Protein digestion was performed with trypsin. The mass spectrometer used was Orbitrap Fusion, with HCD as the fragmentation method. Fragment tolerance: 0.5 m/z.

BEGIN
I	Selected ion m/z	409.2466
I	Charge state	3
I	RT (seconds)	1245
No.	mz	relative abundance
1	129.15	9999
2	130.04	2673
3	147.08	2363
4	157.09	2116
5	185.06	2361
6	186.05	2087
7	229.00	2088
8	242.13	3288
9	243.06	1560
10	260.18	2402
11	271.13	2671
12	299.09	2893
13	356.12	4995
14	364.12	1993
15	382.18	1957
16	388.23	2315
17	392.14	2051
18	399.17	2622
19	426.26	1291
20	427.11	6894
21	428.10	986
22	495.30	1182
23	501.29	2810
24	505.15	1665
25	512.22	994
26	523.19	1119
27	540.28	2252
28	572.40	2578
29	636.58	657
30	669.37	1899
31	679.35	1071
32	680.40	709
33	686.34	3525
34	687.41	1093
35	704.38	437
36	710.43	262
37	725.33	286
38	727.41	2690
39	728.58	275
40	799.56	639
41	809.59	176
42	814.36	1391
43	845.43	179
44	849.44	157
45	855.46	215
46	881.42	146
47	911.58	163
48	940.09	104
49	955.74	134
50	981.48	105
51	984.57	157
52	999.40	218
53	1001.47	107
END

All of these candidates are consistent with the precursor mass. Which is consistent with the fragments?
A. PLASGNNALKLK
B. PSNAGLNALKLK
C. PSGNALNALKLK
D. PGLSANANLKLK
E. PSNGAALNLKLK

C, peptide PSGNALNALKLK.

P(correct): 99%
Peak assignments: {"y1-H2O": 129.15, "y1": 147.08, "a2": 157.09, "b2": 185.06, "b3": 242.13, "y2": 260.18, "b6^2+": 271.13, "b4": 356.12, "y3": 388.23, "a5": 399.17, "b5": 427.11, "b5 isotope": 428.10, "y4": 501.29, "b6-NH3": 523.19, "b6 or b11^2+": 540.28, "y5": 572.40, "y6-NH3": 669.37, "y6": 686.34, "y6 isotope": 687.41, "b8": 725.33, "y7": 799.56, "y9": 984.57}